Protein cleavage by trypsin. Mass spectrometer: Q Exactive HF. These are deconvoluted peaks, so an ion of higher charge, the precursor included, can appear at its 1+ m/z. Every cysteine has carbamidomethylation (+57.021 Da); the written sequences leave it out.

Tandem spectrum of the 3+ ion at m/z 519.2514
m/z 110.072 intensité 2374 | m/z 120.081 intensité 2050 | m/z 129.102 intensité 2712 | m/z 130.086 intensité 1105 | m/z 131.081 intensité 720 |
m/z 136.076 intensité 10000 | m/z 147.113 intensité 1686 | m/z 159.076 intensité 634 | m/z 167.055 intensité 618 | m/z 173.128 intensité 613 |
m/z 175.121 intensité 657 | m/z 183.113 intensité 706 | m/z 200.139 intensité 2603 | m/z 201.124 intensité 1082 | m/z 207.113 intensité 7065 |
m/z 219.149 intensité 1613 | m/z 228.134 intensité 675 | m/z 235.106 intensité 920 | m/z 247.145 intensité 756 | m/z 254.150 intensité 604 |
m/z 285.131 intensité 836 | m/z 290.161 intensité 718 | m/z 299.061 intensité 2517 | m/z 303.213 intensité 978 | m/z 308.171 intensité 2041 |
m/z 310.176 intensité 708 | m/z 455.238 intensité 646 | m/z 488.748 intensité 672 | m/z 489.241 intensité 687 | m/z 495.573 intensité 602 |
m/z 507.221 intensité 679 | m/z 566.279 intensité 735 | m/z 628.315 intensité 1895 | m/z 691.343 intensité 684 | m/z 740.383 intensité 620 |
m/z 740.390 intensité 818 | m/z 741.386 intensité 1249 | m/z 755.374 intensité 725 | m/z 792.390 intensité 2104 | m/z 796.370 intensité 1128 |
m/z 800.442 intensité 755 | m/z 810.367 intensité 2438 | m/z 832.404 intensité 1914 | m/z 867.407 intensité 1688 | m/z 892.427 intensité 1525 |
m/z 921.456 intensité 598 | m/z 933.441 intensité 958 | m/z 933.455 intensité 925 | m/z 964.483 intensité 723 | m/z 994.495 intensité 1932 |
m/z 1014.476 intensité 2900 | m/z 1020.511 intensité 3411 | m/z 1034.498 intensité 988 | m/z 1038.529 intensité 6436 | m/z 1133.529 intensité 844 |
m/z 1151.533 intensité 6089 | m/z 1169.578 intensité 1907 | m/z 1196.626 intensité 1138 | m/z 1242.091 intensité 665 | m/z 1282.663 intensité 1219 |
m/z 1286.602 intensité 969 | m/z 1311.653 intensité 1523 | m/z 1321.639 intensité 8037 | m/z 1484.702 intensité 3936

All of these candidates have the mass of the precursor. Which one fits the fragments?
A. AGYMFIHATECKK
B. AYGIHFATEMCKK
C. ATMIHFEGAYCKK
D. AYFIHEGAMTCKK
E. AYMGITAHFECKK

Which one? B, AYGIHFATEMCKK.

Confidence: 0.99
Interpreted peaks: 110.072 immonium H, 120.081 immonium F, 129.102 y1-H2O+, 130.086 y1-NH3+, 136.076 immonium Y, 147.113 y1+, 207.113 a2+, 235.106 b2+, 308.171 int(GIH), 455.238 int(GIHF), 495.573 y12+++, 566.279 y4+, 796.370 y6+, 867.407 y7+, 1014.476 y8+, 1133.529 y9-H2O+, 1151.533 y9+, 1321.639 y11+, 1484.702 y12+